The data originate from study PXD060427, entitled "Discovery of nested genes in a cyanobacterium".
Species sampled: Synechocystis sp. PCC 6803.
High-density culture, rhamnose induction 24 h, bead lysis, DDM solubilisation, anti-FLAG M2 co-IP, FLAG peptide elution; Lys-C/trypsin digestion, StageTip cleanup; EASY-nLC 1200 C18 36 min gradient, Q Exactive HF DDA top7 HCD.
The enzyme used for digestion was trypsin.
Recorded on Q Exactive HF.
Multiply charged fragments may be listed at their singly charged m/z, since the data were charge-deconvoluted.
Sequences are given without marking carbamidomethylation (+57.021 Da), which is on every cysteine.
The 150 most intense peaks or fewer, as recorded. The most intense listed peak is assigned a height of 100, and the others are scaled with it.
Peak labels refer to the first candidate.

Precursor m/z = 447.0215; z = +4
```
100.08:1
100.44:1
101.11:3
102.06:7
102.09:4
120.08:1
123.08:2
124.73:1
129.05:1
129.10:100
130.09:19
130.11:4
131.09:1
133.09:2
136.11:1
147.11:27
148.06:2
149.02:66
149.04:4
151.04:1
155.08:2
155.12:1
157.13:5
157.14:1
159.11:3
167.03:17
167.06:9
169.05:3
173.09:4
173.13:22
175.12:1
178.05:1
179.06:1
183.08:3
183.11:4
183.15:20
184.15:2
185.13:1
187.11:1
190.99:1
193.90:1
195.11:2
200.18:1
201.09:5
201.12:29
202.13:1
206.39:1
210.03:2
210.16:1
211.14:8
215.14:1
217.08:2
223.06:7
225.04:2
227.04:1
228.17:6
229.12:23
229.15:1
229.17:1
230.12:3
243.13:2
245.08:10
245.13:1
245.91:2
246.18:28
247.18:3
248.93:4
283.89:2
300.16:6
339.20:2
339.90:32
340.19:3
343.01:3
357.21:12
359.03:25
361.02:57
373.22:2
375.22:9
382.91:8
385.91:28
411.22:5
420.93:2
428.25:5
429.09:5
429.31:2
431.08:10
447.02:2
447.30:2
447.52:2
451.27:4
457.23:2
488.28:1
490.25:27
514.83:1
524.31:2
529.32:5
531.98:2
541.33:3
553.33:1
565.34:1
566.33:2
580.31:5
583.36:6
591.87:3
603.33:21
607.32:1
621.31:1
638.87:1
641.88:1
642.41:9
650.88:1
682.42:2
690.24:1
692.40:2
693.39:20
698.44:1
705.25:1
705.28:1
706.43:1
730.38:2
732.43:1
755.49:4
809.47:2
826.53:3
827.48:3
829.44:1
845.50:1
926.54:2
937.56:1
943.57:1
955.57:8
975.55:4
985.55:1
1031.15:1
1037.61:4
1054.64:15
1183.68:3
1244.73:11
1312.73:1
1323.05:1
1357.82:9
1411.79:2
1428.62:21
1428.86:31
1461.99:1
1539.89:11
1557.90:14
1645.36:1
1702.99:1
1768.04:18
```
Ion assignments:
147.11  y_1 +K
246.18  y_2 +V
375.22  y_3 +E
490.25  y_4 +D
603.33  y_5 +L
975.55  y_8 +PFK
488.28  y_8^2
566.33  y_9^2 +R
1244.73  y_10 +I
1357.82  y_11 +I
1428.86  y_12 +A
1557.90  y_13 +E
228.17  b_2 +KV
357.21  b_3 +E
428.25  b_4 +A
541.33  b_5 +I
1054.64  b_9
591.87  b_10^2 +K
1539.89  b_13 +LDE
129.10  y_1-18
130.09  y_1-17
229.15  y_2-17
210.16  b_2-18
211.14  b_2-17
339.20  b_3-18
340.19  b_3-17
411.22  b_4-17
524.31  b_5-17
1037.61  b_9-17
583.36  b_10-17^2
101.11  a_1
200.18  a_2
447.02  parent^4
300.16  internal VEA
373.22  internal PFK
457.23  internal LDEV
529.32  internal RPFK
730.38  internal PFKLDE
102.06  imm. E
120.08  imm. F
130.11  y_1-18+i
131.09  y_1-17+i
229.17  b_2+i
247.18  y_2+i
Assignment: KVEAIIRPFKLDEVK, secure
Chemical formula: C83H141N21O22; Calculated monoisotopic mass: 1784.0560 Da; Precursor error: +0.5 ppm; Matched intensity: 42%; Bonds covered: 12 of 14; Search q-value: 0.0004; Source protein: Nitrogen regulatory protein P-II (glnB, Q55247); Species: Synechocystis sp.; Measured neutral mass: 1784.057 Da; Stretches of unproven order: K1-V2, P8-F9